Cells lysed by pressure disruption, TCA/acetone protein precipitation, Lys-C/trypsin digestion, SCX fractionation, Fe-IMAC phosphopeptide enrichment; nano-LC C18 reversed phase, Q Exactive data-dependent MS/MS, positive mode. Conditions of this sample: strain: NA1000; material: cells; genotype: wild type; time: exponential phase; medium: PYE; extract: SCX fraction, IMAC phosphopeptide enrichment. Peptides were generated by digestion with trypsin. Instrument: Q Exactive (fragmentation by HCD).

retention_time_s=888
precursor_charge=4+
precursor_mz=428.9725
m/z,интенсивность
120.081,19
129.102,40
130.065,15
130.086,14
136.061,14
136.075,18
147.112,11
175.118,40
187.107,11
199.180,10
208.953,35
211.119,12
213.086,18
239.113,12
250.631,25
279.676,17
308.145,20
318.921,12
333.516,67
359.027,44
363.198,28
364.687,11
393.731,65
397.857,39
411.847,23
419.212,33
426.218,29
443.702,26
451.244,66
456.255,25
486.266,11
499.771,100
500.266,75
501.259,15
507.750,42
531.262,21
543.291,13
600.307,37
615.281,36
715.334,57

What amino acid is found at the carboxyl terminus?
The residue is arginine (R).

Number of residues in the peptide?
Number of residues: 16.

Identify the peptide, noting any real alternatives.
ARLDSGDPDVEAGVRR
Estimated confidence: high

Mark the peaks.
499.77 [y(9)(2+)], 333.52 [y(9)(3+)], 451.24 [y(8)(2+)], 393.73 [y(7)(2+)], 715.33 [b(7)], 175.12 [y(1)], 600.31 [b(6)], 456.26 [b(4)], 213.09 [int. DP], 279.68 [y(5)(2+)], 543.29 [b(5)], 211.12 [b(2)-NH3]

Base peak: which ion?
The signal at m/z 499.771 corresponds to y(9)(2+), namely the last 9 residues (PDVEAGVRR), charge 2+.

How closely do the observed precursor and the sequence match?
Using the theoretical m/z of 428.9723, one obtains an error of +0.4 ppm.

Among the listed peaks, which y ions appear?
y1, y5, y7, y8 and y9.

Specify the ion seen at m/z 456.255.
Peak at m/z 456.255, assigned b(4): the first 4 residues (ARLD), charge 1+.